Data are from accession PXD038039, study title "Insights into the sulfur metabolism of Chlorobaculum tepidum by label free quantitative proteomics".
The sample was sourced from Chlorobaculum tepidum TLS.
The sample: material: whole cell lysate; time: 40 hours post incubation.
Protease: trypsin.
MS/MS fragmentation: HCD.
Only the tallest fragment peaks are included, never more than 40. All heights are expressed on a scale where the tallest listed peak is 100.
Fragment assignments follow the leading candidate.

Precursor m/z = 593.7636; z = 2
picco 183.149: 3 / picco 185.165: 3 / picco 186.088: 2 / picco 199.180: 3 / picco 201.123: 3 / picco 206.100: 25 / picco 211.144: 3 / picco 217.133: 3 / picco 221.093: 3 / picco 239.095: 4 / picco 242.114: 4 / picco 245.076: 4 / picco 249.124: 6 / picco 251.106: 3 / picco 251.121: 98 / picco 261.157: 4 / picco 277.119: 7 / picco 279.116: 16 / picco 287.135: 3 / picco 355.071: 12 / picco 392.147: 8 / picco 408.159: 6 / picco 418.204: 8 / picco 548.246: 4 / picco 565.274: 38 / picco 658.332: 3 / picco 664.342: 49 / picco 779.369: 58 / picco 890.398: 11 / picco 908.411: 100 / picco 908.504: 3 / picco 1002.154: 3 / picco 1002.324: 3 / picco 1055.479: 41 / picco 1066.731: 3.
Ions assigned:
418.204	y3 +NER
565.274	y4 +F
664.342	y5 +V
779.369	y6 +D
908.411	y7 +E
1055.479	y8 +F
279.116	b2 +MF
408.159	b3 +E
287.135	y2-NH3
548.246	y4-NH3
890.398	y7-H2O
251.121	a2
245.076	internal ED
249.124	internal FE-CO
277.119	internal FE
392.147	internal FED
Peptide: MFEDVFNER
ID confidence: 0.99
Mods: none; Elemental formula: C52H75N13O17S; Backbone bonds with an ion: 6 of 8; Protein match: Heat shock protein, Hsp20 family (CT1970, Q8KB28); Position in protein: 13-21; Protein's organism: Chlorobaculum tepidum